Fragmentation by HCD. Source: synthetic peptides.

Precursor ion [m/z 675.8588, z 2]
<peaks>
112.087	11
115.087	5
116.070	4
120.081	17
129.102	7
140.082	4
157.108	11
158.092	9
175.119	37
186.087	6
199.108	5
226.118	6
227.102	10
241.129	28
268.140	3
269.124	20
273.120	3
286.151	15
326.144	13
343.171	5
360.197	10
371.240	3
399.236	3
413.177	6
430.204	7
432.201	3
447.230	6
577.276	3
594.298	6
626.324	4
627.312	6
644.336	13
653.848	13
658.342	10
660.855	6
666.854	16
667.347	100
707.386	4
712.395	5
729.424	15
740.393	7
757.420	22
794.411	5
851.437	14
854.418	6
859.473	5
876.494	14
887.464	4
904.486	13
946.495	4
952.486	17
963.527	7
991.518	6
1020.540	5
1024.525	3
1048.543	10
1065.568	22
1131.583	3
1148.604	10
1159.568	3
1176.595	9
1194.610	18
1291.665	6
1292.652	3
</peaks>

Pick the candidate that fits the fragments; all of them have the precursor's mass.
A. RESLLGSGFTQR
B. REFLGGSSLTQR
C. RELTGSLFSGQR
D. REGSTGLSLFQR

RELTGSLFSGQR, option C. How many b and y ions does each candidate match? 6 for A, 6 for B, 18 for C and 8 for D.

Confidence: near certain
Fragment ions: Imm-R-NH3 112.087; Imm-F 120.081; y1-H2O 157.108; y1-NH3 158.092; y1 175.119; GQ internal 186.087; b2-H2O 268.140; b2-NH3 269.124; SGQ internal 273.120; b2 286.151; y3-NH3 343.171; y3 360.197; a3 371.240; b3 399.236; y4-NH3 430.204; y4 447.230; y5-NH3 577.276; y5 594.298; b6-H2O 626.324; b6-NH3 627.312; b6 644.336; precursor-H2O^2 666.854; precursor-NH3^2 667.347; y6 707.386; a7 729.424; b7-NH3 740.393; b7 757.420; y7 794.411; y8 851.437; a8 876.494; b8-NH3 887.464; b8 904.486; y9 952.486; a9 963.527; b9 991.518; a10 1020.540; b10 1048.543; y10 1065.568; a11 1148.604; b11-NH3 1159.568; b11 1176.595; y11 1194.610